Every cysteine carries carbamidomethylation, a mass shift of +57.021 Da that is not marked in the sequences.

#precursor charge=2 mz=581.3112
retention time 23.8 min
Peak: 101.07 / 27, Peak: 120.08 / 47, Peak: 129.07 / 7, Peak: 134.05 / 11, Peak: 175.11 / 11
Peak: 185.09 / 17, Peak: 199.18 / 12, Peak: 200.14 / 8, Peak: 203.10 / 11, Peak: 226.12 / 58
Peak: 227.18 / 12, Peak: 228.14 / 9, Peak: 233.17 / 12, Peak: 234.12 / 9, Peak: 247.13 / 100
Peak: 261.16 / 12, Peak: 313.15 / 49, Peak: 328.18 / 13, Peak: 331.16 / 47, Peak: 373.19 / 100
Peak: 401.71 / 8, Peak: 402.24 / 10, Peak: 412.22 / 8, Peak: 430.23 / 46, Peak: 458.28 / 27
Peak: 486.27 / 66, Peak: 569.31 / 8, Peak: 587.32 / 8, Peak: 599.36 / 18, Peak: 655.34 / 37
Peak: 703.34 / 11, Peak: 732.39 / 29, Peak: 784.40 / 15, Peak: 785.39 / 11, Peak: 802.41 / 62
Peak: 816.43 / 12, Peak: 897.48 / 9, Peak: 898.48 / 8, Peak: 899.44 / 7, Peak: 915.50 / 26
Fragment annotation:
ion	m/z
y1	134.05
y2	247.13
y6	732.39
b2	203.10
b3	331.16
b4	430.23
b6	655.34
b7	802.41
b8	915.50
b2-H2O	185.09
b3-H2O	313.15
b4-H2O	412.22
b7-H2O	784.40
b7-NH3	785.39
b8-H2O	897.48
b8-NH3	898.48
a2	175.11
a4	402.24
int(IL-CO)	199.18
int(QV-CO)	200.14
int(PQ)	226.12
int(IL)	227.18
int(QV)	228.14
int(FI-CO)	233.17
int(FI)	261.16
int(PQF)	373.19
int(PQFI)	486.27
int(PQFIL)	599.36
imm. Q	101.07
imm. F	120.08
Sequences that fit:
1) TTQVPQFILD (prob. 99%)
Elemental formula: C53H84N12O17
Theoretical neutral mass: 1160.6077 Da
Precursor mass error: +0.1 ppm
Matched intensity: 89%
Cleavages seen: 7 of 9
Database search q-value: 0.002
Protein's organism: Homo sapiens
Precursor neutral mass: 1160.608 Da
Cleavage: one end was not made by the enzyme
Residues the ladder does not order: P5-Q6

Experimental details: The sample was sourced from Homo sapiens. The study looks for proteins that preferentially bind internal N7-methylguanosine (m7G) in mRNA. Biotinylated in vitro transcribed RNA probes carrying unmodified G or m7G were incubated with HepG2 cell lysate, and the streptavidin pull-downs were analysed by gel-fractionated protein mass spectrometry, one sample per probe split into 10 gel bands. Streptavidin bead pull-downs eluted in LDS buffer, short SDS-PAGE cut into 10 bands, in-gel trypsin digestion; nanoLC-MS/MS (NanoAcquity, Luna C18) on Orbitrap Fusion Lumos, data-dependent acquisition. The digest was prepared with trypsin. The instrument in this experiment was Orbitrap Fusion Lumos.